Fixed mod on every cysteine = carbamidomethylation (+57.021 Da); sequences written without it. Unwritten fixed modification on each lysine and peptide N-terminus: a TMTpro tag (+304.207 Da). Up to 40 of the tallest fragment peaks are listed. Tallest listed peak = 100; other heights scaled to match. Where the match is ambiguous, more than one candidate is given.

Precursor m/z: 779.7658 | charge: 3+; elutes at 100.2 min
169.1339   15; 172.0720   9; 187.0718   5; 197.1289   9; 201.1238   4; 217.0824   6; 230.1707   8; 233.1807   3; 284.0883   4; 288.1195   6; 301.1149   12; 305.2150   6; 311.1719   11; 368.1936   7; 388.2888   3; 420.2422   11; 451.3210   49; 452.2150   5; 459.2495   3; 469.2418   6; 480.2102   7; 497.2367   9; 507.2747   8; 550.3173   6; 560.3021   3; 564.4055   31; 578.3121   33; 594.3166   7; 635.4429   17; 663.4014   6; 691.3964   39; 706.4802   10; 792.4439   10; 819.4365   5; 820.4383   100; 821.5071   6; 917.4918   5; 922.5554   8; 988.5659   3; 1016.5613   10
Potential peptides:
1. DSALEPVNGEVTDAALK, 99%
Mods: only the fixed ones | Chemical formula: C89[13C]14H171N21[15N]4O35 | Monoisotopic mass: 2336.2721 Da
Explained peaks: {"169.1339": "internal PV-28", "172.0720": "internal NG", "187.0718": "internal GE", "197.1289": "internal PV", "201.1238": "internal VT", "217.0824": "internal TD", "288.1195": "internal TDA", "301.1149": "internal NGE", "305.2150": "intact tag", "311.1719": "internal PVN", "368.1936": "internal PVNG", "420.2422": "b1", "451.3210": "y1", "497.2367": "internal PVNGE", "507.2747": "b2", "550.3173": "a3", "560.3021": "b3-18", "564.4055": "y2", "578.3121": "b3", "635.4429": "y3", "663.4014": "a4", "691.3964": "b4", "706.4802": "y4", "792.4439": "a5", "820.4383": "b5", "821.5071": "y5", "917.4918": "b6", "922.5554": "y6", "988.5659": "a7", "1016.5613": "b7"}

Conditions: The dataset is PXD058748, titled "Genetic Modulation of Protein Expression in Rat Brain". Sample source (organism): Rattus norvegicus. Peptides were generated by digestion with trypsin. Instrument used: Orbitrap Fusion. Fragmentation used: HCD.